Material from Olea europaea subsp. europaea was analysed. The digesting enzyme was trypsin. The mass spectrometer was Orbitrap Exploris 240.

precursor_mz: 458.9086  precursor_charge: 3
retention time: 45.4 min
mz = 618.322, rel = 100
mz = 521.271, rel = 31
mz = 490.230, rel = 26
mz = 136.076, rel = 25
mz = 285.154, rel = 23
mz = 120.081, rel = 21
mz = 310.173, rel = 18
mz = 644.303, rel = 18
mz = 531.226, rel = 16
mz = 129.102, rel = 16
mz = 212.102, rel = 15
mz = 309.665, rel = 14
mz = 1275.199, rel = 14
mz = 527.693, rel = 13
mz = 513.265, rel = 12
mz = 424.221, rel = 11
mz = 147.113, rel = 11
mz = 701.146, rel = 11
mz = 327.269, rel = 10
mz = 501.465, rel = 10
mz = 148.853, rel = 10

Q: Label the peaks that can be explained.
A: 147.11 (y1), 310.17 (y2), 424.22 (y3), 521.27 (y4), 618.32 (y5), 309.67 (y5^2), 531.23 (b5), 644.30 (b6), 129.10 (y1-H2O), 212.10 (internal PN), 285.15 (internal LGN), 136.08 (imm(Y))

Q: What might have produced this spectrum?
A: MDLGNLIPPNYK
Est. probability: 99%
Could also be: -

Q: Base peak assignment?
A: The ion y5 gives the peak at m/z 618.322; it corresponds to the last 5 residues (PPNYK), charge 1+.

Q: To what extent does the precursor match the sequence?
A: The mass error is +1.9 ppm, as the calculated m/z is 458.9077.